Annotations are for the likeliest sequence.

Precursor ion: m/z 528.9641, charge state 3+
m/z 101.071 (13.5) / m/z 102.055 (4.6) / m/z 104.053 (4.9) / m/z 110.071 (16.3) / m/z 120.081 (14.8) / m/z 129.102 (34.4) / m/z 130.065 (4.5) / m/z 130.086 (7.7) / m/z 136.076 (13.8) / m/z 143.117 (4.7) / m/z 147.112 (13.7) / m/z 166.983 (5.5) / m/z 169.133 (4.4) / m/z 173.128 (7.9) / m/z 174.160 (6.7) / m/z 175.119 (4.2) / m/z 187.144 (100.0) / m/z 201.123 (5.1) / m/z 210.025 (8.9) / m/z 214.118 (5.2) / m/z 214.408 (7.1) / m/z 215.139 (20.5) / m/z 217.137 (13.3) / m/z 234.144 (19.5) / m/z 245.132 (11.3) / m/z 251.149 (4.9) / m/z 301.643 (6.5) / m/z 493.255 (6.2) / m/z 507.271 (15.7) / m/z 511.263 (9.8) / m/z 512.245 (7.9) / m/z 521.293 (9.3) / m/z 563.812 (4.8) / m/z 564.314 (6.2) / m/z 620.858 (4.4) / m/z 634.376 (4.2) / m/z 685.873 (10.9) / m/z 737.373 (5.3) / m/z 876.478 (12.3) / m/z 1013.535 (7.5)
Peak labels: 147.112 is y1+, 234.144 is y2+, 521.293 is y5+, 634.376 is y6+, 876.478 is y8+, 1013.535 is y9+, 507.271 is y9++, 563.812 is y10++, 685.873 is y12++, 215.139 is b2+, 129.102 is y1-H2O+, 130.086 is y1-NH3+, 187.144 is a2+, 173.128 is internal IS-CO, 201.123 is internal IS, 217.137 is internal LM-CO, 245.132 is internal LM, 251.149 is internal LH, 101.071 is imm(Q), 104.053 is imm(M), 110.071 is imm(H), 564.314 is y10++ isotope
Plausible peptides:
- TLMLLHNQISSISK (prob. 99%)
Precursor mass error: -0.0 ppm
Observed mass: 1583.870 Da
Residues whose order the peaks leave open: T1-L2, M3-L4, N7-Q8, S10-I12

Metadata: Organism: Xenopus laevis. Conditions of this sample: material: calvaria bone (frontoparietal); time: stage NF60 (metamorphic tadpole). Peptides were produced with trypsin as the protease. Tandem mass spectra were obtained on Q Exactive HF-X by means of HCD fragmentation.